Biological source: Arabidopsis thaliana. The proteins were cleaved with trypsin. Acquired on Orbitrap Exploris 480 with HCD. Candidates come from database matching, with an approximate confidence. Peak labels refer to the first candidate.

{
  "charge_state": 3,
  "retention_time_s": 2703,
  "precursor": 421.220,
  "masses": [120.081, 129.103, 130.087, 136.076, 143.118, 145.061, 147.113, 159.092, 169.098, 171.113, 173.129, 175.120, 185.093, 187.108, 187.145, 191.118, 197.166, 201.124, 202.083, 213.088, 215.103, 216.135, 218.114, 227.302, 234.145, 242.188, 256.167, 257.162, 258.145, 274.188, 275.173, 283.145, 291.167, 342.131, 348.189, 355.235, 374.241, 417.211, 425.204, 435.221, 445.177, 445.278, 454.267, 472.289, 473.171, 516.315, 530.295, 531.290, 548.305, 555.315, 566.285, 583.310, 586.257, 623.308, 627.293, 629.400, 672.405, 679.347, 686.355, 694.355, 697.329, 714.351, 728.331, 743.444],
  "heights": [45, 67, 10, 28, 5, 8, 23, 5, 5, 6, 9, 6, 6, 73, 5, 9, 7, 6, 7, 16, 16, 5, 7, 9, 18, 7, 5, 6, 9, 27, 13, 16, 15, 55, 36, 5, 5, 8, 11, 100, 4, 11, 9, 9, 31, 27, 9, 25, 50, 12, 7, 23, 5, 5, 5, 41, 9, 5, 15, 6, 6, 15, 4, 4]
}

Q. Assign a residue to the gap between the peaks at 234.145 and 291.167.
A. The interval measures 57.022 and matches glycine (G), residue mass 57.021.

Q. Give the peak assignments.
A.
- 147.113: y1+
- 234.145: y2+
- 291.167: y3+
- 348.189: y4+
- 435.221: y5+
- 218.114: y5++
- 548.305: y6+
- 679.347: y7+
- 242.188: b2+
- 454.267: b4+
- 583.310: b5+
- 714.351: b6+
- 129.103: y1-H2O+
- 130.087: y1-NH3+
- 216.135: y2-H2O+
- 417.211: y5-H2O+
- 530.295: y6-H2O+
- 566.285: b5-NH3+
- 697.329: b6-NH3+
- 555.315: a5+
- 686.355: a6+
- 202.083: internal SGG
- 258.145: internal LSG
- 342.131: internal PDE
- 473.171: internal PDEM
- 586.257: internal PDEML

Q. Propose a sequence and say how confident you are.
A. KIPDEMLSGGSK
Confidence: 99%

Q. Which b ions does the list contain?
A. b2, b4, b5 and b6.

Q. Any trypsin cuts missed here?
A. 1 (after K1).

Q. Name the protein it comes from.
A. Coiled-coil domain-containing protein 86 (AXX17_At2g27640, A0A178VQH4), residues 183 to 194; the same sequence is also encoded elsewhere (other genes: 1).

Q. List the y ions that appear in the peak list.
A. y1, y2, y3, y4, y5, y6 and y7.